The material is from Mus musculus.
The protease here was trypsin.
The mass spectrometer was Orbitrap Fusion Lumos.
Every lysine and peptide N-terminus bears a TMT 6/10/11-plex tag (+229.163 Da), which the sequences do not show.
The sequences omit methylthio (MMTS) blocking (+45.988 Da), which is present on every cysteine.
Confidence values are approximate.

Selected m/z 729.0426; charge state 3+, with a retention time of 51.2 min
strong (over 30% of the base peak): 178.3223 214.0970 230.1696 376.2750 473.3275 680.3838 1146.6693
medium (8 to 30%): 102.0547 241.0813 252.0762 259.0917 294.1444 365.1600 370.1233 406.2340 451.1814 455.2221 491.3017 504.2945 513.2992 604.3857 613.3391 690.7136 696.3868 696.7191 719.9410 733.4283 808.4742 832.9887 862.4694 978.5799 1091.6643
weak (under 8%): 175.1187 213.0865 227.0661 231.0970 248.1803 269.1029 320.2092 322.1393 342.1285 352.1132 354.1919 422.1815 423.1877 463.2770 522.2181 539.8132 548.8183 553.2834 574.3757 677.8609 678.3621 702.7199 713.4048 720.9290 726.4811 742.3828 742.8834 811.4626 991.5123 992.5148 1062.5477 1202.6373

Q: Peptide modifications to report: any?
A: Yes - phosphorylation on S4.

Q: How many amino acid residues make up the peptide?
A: Length: 15 residues.

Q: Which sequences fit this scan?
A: {"RAIS(ph)GDLTAEEELDK": 0.99}

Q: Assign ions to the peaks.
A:
  376.2750 y1
  230.1696 whole tag
  696.7191 p-H3PO4(3+) isotope
  406.2340 b6-H3PO4(2+)
  491.3017 y2
  696.3868 p-H3PO4(3+)
  613.3391 b10-H3PO4(2+)
  604.3857 y3
  862.4694 y5
  102.0547 imm. E
  733.4283 y4
  455.2221 b6(2+)
  513.2992 b8-H3PO4(2+)
  678.3621 b11-H3PO4(2+) isotope
  811.4626 b6-H3PO4
  1062.5477 y7
  742.8834 b12-H3PO4(2+) isotope
  677.8609 b11-H3PO4(2+)
  742.3828 b12-H3PO4(2+)
  548.8183 b9-H3PO4(2+)
  553.2834 b8-H2O(2+)
  991.5123 y6
  320.2092 b4-H3PO4(2+)

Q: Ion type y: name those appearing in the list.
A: y1, y2, y3, y4, y5, y6 and y7.